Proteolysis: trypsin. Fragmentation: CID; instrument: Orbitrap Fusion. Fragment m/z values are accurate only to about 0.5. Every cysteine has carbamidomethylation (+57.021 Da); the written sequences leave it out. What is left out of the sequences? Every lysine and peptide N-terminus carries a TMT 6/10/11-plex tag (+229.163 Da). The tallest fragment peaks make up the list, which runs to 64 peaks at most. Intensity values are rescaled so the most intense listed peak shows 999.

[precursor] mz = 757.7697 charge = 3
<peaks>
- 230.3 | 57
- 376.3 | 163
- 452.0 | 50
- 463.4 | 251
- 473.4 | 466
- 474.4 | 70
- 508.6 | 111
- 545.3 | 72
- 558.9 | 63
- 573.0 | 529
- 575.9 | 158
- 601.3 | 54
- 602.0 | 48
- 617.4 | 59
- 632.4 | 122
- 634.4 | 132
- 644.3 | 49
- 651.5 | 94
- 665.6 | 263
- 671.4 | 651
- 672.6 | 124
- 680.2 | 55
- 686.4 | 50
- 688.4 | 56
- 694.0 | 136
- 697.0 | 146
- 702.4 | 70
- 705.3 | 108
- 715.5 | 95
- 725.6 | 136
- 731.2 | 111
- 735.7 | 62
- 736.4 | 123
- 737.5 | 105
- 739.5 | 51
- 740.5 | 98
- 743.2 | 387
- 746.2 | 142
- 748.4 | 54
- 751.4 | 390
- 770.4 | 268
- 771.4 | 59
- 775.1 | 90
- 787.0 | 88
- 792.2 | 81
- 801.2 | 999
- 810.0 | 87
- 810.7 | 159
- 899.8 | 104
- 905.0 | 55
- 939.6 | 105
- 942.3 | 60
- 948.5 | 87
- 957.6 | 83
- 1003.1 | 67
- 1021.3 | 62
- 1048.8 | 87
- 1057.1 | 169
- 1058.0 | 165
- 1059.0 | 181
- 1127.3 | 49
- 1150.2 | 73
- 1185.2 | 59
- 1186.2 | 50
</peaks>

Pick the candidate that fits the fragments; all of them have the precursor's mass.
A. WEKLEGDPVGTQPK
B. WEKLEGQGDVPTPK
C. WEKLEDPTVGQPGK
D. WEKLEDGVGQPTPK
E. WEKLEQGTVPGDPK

B. The b and y ions that match come to 11 for A, 17 for B, 8 for C, 11 for D and 12 for E.

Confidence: 99%
Fragment matches: y1+ (376.3), b3++ (452.0), y2+ (473.4), y2+ iso1 (474.4), b4++ (508.6), b2+ (545.3), b5++ (573.0), b6++ (601.3), b7++ (665.6), y4+ (671.4), y4+ iso1 (672.6), b8++ (694.0), b9++ (751.4), y5+ (770.4), y5+ iso1 (771.4), b10-H2O++ (792.2), b10++ (801.2), b12++ (899.8), b13-H2O++ (939.6), b13++ (948.5)